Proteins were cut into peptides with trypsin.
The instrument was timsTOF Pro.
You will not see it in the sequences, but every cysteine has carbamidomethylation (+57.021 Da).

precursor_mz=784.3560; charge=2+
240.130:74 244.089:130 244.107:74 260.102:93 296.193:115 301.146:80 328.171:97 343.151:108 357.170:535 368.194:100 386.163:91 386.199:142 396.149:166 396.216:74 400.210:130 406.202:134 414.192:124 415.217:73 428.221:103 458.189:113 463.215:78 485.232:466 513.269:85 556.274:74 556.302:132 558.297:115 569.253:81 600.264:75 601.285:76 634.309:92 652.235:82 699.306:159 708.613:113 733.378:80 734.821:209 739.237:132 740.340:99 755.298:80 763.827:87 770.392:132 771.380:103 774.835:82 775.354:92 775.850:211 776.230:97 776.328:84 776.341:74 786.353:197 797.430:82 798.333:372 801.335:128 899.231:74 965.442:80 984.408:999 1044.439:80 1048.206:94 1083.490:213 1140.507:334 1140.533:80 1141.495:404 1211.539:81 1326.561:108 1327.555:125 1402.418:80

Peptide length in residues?
14 amino acid residues.

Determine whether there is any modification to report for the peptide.
No modification to report.

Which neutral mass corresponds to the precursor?
In daltons, 1566.697, from (m/z − 1.00728) × 2.

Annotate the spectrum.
[(406.202, "y3"), (798.333, "y6"), (984.408, "y7"), (1083.490, "y8"), (1140.507, "y9"), (1211.539, "y10"), (1326.561, "y11"), (699.306, "y12²⁺"), (734.821, "y13²⁺"), (357.170, "b4"), (428.221, "b5"), (485.232, "b6"), (770.392, "b8"), (775.354, "prec-H2O²⁺"), (775.850, "prec-NH3²⁺"), (244.089, "int DAG"), (260.102, "int CV"), (1327.555, "y11 M+1")]

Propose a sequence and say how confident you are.
- VAADAGVWDNYCVK, probability 99%